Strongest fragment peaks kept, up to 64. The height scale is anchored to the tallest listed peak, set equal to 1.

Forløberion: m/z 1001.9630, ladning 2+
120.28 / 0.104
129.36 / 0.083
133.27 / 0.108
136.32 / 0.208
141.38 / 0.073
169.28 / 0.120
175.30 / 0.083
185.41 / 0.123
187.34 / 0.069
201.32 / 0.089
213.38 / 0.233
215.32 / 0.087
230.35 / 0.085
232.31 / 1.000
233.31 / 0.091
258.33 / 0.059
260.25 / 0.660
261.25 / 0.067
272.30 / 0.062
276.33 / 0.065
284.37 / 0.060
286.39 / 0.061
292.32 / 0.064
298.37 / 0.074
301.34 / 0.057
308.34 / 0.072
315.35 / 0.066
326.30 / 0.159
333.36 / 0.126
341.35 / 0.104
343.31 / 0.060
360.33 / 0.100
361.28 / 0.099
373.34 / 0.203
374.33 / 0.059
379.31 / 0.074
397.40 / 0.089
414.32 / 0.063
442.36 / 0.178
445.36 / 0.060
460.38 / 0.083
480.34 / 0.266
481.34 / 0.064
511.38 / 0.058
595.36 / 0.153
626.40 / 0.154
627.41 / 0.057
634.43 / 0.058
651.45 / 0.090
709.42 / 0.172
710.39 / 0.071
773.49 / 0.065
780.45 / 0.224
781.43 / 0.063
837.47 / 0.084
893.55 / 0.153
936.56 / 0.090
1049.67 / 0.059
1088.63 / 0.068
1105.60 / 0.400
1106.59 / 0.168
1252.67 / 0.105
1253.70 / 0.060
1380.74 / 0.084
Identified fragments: {"232.31": "a_2", "260.25": "b_2", "1105.60": "y_10", "480.34": "y_4", "780.45": "y_7", "136.32": "Y immonium", "373.34": "b_3", "442.36": "b_4-H2O", "709.42": "y_6", "1106.59": "y_10 isotope", "595.36": "y_5", "893.55": "y_8", "333.36": "y_3", "133.27": "a_1", "1252.67": "y_11", "120.28": "F immonium", "1380.74": "y_13", "460.38": "b_4", "710.39": "y_6 isotope", "1088.63": "y_10-NH3", "315.35": "y_3-H2O", "276.33": "y_2", "481.34": "y_4 isotope", "781.43": "y_7 isotope", "1253.70": "y_11 isotope", "374.33": "b_3 isotope", "258.33": "y_2-H2O"}
Candidates, best first:
  C(cam)VLSYGAFPDIANDFGEK (prob. 99%)
Elemental formula: C90H131N21O29S
Cleavages seen: 13 of 17
Organism: Escherichia coli
Neutral mass: 2001.911 Da

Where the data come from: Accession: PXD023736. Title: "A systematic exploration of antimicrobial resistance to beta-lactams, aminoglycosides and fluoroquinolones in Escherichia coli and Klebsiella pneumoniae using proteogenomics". The specimen is from Escherichia coli. Overnight Mueller-Hinton II broth cultures pelleted; lysis in deoxycholate buffer with heat and sonication, reduction, alkylation, acetone precipitation, trypsin digestion; nano-LC C18 90-min gradient, Orbitrap Fusion Lumos DDA, HCD with ion trap MS/MS. Sample details: material: cell pellet; medium: Mueller-Hinton II broth; time: overnight culture. Enzymatic digestion was performed using trypsin. Instrument: Orbitrap Fusion Lumos, HCD. Expect fragment mass errors of up to 0.5 m/z.